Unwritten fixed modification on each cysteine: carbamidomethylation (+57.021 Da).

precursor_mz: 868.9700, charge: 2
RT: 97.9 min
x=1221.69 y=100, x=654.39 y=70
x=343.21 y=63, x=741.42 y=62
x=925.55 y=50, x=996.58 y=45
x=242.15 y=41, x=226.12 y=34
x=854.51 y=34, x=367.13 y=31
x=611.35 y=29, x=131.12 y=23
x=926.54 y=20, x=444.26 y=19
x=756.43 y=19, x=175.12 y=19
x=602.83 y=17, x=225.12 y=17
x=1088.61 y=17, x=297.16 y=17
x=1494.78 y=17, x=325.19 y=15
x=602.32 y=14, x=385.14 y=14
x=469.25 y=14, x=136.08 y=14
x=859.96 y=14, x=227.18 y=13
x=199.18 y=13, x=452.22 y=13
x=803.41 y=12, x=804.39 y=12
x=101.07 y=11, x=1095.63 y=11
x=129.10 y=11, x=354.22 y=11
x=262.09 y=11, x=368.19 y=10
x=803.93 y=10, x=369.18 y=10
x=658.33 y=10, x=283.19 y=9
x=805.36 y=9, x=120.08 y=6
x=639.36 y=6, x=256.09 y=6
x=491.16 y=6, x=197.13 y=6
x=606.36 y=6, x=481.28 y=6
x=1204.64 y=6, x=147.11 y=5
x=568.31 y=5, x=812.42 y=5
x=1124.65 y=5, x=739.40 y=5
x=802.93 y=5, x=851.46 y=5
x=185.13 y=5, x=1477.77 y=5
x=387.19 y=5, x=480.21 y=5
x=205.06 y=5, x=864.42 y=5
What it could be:
1. LQDGTPQAALSPLTPAR selected as M+1 - 0.90
Elemental formula: C75H126N22O25
Explained intensity: 62%
Organism: Homo sapiens
Fragment assignments: 101.07 = Q immonium; 175.12 = y1; 185.13 = int(AL); 225.12 = b2-NH3; 226.12 = int(PQ); 242.15 = b2; 297.16 = int(PQA); 343.21 = y3; 368.19 = int(PQAA); 444.26 = y4; 481.28 = int(PQAAL); 568.31 = int(PQAALS); 611.35 = y12++; 654.39 = y6; 741.42 = y7; 802.93 = y16-H2O++; 803.41 = y16-NH3++; 854.51 = y8; 859.96 = precursor-NH3++; 864.42 = b9-H2O; 925.55 = y9; 996.58 = y10; 1124.65 = y11; 1221.69 = y12; 1477.77 = y15-NH3; 1494.78 = y15

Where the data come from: Sample species: Homo sapiens. Experimental condition: material: prostate tissue, FFPE radical prostatectomy; method: Super-SILAC spike-in standard, Q Exactive; extract: whole cell protein extract, FASP digest, SAX fractionation. The protease used was trypsin. Fragmented using HCD.